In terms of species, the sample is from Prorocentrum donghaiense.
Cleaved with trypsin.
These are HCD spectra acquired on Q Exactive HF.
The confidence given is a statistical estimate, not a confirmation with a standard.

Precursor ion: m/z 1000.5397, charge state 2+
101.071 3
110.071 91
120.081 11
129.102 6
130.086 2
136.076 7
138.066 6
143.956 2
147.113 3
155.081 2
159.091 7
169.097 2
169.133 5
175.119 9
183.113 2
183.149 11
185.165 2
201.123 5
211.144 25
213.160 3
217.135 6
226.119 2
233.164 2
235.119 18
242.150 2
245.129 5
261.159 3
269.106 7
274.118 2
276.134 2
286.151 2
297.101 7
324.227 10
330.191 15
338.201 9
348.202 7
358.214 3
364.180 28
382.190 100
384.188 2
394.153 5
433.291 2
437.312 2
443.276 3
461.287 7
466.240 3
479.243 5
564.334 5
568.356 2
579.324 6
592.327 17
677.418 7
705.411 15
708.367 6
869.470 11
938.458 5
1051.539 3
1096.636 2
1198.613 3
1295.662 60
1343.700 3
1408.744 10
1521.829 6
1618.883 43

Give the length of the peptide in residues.
Peptide length = 16 residues.

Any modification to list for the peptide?
No.

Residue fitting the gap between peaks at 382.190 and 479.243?
A gap of 97.053 fits proline (P), residue mass 97.053.

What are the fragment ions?
y1 (175.119) | y3 (466.240) | y4 (579.324) | y5 (708.367) | y7 (938.458) | y8 (1051.539) | y9 (1198.613) | y10 (1295.662) | y11 (1408.744) | y12 (1521.829) | y13 (1618.883) | b2 (245.129) | b3 (382.190) | b4 (479.243) | b5 (592.327) | b6 (705.411) | y2-NH3 (286.151) | y14-H2O²⁺ (869.470) | b3-H2O (364.180) | a2 (217.135) | a5 (564.334) | a6 (677.418) | int PL-CO (183.149) | int PL (211.144) | int FL-CO (233.164) | int HP (235.119) | int FL (261.159) | int MH (269.106) | int PLL (324.227) | int HPL (348.202) | int LPF (358.214) | int HPLL (461.287) | immonium Q (101.071) | immonium H (110.071) | immonium F (120.081) | immonium Y (136.076)

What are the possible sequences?
* LMHPLLPFLTEELYQR - confident, 99%

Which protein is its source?
valine--tRNA ligase (PCOR1329_LOCUS55337, A0ABN9V7H4, Prorocentrum cordatum), residues 852 to 867.